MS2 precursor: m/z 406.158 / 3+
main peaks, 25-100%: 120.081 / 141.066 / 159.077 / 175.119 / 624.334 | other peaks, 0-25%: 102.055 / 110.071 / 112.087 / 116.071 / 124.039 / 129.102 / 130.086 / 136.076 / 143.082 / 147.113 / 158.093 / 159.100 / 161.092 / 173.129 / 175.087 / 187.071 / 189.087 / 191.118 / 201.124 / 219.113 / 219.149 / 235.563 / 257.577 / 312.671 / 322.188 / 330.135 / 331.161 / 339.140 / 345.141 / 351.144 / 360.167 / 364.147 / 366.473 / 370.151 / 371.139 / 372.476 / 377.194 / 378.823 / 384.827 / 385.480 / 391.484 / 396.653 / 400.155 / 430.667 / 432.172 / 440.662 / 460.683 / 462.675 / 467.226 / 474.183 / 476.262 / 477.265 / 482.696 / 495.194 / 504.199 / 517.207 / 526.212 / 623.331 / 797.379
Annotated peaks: no ion series assigned
Peptide: no reliable match
Measured neutral mass: 1215.452 Da

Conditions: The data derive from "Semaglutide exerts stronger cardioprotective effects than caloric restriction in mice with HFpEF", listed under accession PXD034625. The material is from Mus musculus. Sample details: material: blood plasma. Proteolytic enzyme: trypsin. Fragmentation technique: HCD.